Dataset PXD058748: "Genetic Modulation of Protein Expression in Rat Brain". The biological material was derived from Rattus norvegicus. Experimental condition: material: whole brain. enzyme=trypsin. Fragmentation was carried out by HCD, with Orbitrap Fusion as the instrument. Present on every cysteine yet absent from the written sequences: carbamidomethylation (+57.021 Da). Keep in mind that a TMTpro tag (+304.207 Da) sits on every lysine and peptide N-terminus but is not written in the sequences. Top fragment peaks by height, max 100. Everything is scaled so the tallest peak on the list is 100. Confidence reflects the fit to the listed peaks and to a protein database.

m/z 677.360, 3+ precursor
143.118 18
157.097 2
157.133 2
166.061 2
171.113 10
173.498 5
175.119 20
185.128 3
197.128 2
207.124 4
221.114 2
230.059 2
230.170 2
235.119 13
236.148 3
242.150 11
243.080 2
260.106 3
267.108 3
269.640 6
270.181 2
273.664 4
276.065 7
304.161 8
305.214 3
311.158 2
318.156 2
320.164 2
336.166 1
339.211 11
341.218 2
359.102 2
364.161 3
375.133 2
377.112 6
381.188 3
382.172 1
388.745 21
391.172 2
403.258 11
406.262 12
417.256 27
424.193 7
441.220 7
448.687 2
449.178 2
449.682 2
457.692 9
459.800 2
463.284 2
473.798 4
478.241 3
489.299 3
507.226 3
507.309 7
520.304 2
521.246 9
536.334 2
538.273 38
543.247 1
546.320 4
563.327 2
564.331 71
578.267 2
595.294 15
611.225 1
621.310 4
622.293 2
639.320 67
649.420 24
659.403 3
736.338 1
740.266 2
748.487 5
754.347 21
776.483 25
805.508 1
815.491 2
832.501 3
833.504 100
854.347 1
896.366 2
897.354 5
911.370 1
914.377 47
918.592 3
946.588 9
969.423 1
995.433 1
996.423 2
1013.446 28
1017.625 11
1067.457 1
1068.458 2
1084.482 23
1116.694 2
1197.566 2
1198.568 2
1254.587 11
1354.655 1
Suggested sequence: TTGLVGLAVCDTPHER, 99%
Modifications: only the fixed ones
Matched intensity: 80%
Bond coverage: 14 of 15
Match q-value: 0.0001
Protein: NADH dehydrogenase [ubiquinone] 1 alpha subcomplex subunit 5 (Ndufa5, Q63362)
Order not fixed by the main ion series: L4-V5
Annotated peaks: [(143.118, "int. GL-CO"), (157.097, "int. VG"), (157.133, "int. LA-CO"), (171.113, "int. GL"), (175.119, "y1"), (185.128, "int. LA"), (207.124, "int. PH-CO"), (221.114, "y3^2"), (235.119, "int. PH"), (242.150, "int. GLA"), (260.106, "int. VC"), (267.108, "int. HE"), (269.640, "y4^2"), (270.181, "int. GLV"), (276.065, "int. CD"), (304.161, "y2"), (305.214, "tag ion"), (311.158, "y5-H2O^2"), (318.156, "int. TPH-H2O"), (320.164, "y5^2"), (336.166, "int. TPH"), (341.218, "int. VGLA"), (359.102, "int. CDT-H2O"), (364.161, "int. PHE"), (375.133, "int. VCD"), (377.112, "int. CDT"), (406.262, "b1"), (424.193, "y3-NH3"), (441.220, "y3"), (448.687, "y7-H2O^2"), (449.178, "y7-NH3^2"), (457.692, "y7^2"), (489.299, "b2-H2O"), (507.226, "y8^2"), (507.309, "b2"), (521.246, "y4-NH3"), (536.334, "a3"), (538.273, "y4"), (546.320, "b3-H2O"), (564.331, "b3"), (621.310, "y5-H2O"), (622.293, "y5-NH3"), (639.320, "y5"), (659.403, "b4-H2O"), (736.338, "y6-H2O"), (748.487, "a5"), (754.347, "y6"), (776.483, "b5"), (805.508, "a6"), (815.491, "b6-H2O"), (833.504, "b6"), (896.366, "y7-H2O"), (897.354, "y7-NH3"), (914.377, "y7"), (918.592, "a7"), (946.588, "b7"), (995.433, "y8-H2O"), (996.423, "y8-NH3"), (1013.446, "y8"), (1017.625, "b8"), (1067.457, "y9-NH3"), (1084.482, "y9"), (1116.694, "b9"), (1197.566, "y10"), (1198.568, "y10 isotope"), (1254.587, "y11")]